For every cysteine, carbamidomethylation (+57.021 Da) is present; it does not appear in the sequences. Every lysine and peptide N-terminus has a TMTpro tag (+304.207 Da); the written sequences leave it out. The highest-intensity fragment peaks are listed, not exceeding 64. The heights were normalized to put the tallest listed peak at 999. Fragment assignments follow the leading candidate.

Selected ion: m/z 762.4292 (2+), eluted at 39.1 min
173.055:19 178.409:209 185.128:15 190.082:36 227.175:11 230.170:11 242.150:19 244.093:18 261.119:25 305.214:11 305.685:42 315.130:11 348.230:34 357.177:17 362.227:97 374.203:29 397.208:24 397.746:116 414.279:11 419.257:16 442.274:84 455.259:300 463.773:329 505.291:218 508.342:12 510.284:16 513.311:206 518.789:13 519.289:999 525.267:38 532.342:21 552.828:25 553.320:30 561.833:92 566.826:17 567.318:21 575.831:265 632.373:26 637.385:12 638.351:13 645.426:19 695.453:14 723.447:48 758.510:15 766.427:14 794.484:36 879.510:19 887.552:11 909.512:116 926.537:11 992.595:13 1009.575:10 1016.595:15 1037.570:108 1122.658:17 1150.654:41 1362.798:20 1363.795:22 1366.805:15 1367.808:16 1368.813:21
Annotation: y2 = 190.082, y3 = 261.119, y4 = 374.203, b1 = 442.274, b2 = 513.311, b4 = 723.447, b5 = 794.484, b6 = 909.512, b6 2+ = 455.259, b7 = 1037.570, b7 2+ = 519.289, b8 = 1150.654, b8 2+ = 575.831, b9 2+ = 632.373, y2-NH3 = 173.055, y3-NH3 = 244.093, y4-NH3 = 357.177, b7-H2O 2+ = 510.284, b8-H2O 2+ = 566.826, b8-NH3 2+ = 567.318, a1 = 414.279, a4 = 695.453, a7 = 1009.575, a8 = 1122.658, int. LA = 185.128, int. IL = 227.175, int. QI = 242.150, int. ADQ = 315.130, int. PLAD = 397.208, int. PLADQ = 525.267, int. PLADQI = 638.351, whole tag = 305.214
Top hit: HAPLADQILAGN (confident, 99%)
Modified residues: only the fixed ones; Elemental formula: C61[13C]7H111N17[15N]2O20; Calculated mass: 1522.8428 Da; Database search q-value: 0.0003; Protein: Bystin (BYSL, Q13895); Stretches of unproven order: P3-L4, G11-N12

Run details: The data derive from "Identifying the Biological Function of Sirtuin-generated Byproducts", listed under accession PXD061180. The sample originates from Homo sapiens. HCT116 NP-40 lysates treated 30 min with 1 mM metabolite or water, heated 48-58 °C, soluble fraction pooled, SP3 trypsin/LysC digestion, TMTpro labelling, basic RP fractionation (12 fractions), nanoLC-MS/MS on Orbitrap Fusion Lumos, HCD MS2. Cleaved with trypsin. Acquisition: HCD on Orbitrap Fusion Lumos.